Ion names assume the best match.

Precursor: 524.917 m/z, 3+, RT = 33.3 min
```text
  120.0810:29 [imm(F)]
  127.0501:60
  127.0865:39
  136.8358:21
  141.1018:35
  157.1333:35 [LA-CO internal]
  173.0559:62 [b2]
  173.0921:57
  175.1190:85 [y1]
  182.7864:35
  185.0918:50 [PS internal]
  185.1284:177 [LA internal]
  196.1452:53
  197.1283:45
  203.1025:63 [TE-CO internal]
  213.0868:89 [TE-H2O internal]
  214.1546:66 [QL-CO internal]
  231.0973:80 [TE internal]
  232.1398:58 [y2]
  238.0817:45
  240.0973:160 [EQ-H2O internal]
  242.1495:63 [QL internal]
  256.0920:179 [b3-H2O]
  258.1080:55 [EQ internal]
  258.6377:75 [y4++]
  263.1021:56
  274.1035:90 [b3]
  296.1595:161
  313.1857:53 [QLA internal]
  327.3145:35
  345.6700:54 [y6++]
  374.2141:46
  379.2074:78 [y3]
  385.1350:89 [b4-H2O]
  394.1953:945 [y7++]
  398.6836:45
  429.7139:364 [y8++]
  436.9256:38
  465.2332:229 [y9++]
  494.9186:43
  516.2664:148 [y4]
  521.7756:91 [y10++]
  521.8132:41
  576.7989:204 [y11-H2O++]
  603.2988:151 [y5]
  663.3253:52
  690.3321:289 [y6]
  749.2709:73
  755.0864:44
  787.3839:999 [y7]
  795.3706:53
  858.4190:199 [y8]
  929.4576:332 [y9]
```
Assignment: GDTEQLAAPSSHFGR (0.99)
PTMs: none
Formula: C66H101N21O24
Matched intensity: 84%
Bond coverage: 12 of 14
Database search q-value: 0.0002
Source protein: Phosphomethylpyrimidine synthase (thiC, A0A2K8U7H0)
Protein positions: 96-110
Observed mass: 1571.729 Da

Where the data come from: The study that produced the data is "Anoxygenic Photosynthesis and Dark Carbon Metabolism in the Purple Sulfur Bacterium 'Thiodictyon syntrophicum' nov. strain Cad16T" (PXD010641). Sample origin: Candidatus Thiodictyon syntrophicum str. Cad16. Sample conditions: strain: Cad16T; genome: GCA_002813775.1; material: cells from in situ dialysis bag culture; medium: autotrophic Pfennig's medium II; setting: Lake Cadagno chemocline, in situ. The proteins underwent trypsin digestion. Run on Q Exactive, fragmented with HCD.